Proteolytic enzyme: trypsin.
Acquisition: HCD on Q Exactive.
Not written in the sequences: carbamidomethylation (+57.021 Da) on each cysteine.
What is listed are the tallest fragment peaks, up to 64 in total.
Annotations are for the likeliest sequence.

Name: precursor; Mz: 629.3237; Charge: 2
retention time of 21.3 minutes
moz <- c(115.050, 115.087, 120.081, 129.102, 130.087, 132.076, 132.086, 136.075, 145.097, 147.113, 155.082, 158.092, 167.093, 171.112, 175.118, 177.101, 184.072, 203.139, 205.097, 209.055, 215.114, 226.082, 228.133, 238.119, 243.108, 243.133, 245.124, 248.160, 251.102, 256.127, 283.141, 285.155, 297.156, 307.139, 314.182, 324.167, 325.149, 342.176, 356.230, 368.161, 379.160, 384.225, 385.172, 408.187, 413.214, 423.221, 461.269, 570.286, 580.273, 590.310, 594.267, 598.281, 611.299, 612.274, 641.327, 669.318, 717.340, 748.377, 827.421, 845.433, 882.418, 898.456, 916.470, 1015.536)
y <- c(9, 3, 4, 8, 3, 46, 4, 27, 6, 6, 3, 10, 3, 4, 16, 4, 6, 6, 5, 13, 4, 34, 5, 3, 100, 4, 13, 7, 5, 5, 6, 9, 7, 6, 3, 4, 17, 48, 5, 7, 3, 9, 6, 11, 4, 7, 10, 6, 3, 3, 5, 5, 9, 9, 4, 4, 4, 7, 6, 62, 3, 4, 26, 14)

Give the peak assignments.
y1 +K 147.11; y2 +T 248.16; y5 +GGV 461.27; y6 +E 590.31; y8 +GT 748.38; y9 +P 845.43; y9(2+) 423.22; y10 +A 916.47; y11 +V 1015.54; b2 +NQ 243.11; b3 +V 342.18; b4 +A 413.21; y1-H2O 129.10; y1-NH3 130.09; y9-H2O 827.42; y10-H2O 898.46; b2-NH3 226.08; b3-H2O 324.17; b3-NH3 325.15; a2 215.11; a3 314.18; internal GG 115.05; internal PG 155.08; internal VA 171.11; internal QV 228.13; internal PGT-H2O 238.12; internal PGT 256.13; internal PGTE 385.17

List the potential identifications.
NQVAPGTEGGVTK
Estimated confidence: 99%

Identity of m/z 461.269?
The peak at m/z 461.269 is assigned to y5, which represents the last 5 residues (GGVTK), charge 1+.

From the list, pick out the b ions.
b2, b3 and b4.